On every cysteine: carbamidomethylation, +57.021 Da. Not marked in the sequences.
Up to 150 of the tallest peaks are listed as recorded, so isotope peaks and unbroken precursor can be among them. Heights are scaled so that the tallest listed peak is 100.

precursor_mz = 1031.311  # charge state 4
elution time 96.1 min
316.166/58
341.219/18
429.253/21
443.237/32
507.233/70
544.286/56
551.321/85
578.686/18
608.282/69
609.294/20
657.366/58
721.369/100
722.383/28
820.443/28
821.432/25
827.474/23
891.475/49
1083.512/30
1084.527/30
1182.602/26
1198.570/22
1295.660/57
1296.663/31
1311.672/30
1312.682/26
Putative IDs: {"PSPGLVMESGQVLPAFLLCSTLLVIKM[+15.9949]YAVAVITGQM[+15.9949]R": "about even", "PSPGLVM[+15.9949]ESGQVLPAFLLCSTLLVIKMYAVAVITGQM[+15.9949]R": "less likely"}
Observed mass: 4121.215 Da
Marked peaks under the best match:
  721.369 y6
  551.321 b6
  507.233 y4
  608.282 y5
  316.166 int. PAF
  657.366 y6-CH4SO
  1295.660 b13
  544.286 y5-CH4SO
  891.475 y8
  443.237 y4-CH4SO
  1296.663 b13 13C
  1083.512 b11
  820.443 y7
  1182.602 b12
  827.474 y8-CH4SO
  429.253 int. LPAF
  341.219 int. QVL

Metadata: The material is from Mus musculus. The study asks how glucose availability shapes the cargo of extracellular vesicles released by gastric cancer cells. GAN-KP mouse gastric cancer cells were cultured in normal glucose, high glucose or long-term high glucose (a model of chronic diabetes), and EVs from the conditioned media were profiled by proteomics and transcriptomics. Sample conditions: strain: GAN-KP gastric cancer cells; material: extracellular vesicles from conditioned medium. Digestion was done with trypsin. Which instrument? Q Exactive.